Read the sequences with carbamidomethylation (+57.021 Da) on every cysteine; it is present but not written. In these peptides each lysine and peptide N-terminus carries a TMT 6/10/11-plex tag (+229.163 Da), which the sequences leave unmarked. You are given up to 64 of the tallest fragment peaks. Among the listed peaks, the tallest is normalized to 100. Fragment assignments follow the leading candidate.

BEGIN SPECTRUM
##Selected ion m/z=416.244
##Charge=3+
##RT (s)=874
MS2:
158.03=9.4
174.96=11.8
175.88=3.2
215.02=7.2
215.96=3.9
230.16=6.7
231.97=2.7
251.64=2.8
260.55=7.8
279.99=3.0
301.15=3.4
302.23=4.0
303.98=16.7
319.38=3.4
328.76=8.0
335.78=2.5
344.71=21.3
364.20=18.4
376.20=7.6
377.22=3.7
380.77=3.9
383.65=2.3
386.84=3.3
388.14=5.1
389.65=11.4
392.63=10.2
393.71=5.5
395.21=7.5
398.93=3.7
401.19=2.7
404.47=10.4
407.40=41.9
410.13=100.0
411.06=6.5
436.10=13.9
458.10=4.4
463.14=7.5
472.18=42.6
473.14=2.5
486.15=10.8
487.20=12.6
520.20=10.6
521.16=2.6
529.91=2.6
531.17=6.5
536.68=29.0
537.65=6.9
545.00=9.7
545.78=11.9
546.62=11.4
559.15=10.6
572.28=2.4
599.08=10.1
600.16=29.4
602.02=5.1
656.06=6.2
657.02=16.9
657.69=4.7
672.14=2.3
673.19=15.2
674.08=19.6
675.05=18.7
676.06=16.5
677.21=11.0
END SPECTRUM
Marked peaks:
| m/z | ion |
|---|---|
| 344.71 | y5++ |
| 364.20 | b5++ |
| 376.20 | y1 |
| 388.14 | y6++ |
| 392.63 | b6++ |
| 410.13 | precursor-H2O+++ |
| 436.10 | b7++ or y7-H2O++ |
| 463.14 | y2 |
| 472.18 | b2 |
| 473.14 | b2 M+1 |
| 520.20 | y3 |
| 521.16 | y3 M+1 |
| 531.17 | a3 |
| 559.15 | b3 |
Peptide candidates:
  QNSPAGSK, confident, 99%
Monoisotopic mass: 1245.7083 Da
Bonds covered: 5 of 7
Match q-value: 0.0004
Measured neutral mass: 1245.710 Da
Order taken from the database: Q1-N2, P4-A5

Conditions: Organism(s): Mus musculus. Digested with trypsin. Ion dissociation was performed by CID. Fragments were measured at unit resolution, so match them within 0.5 m/z.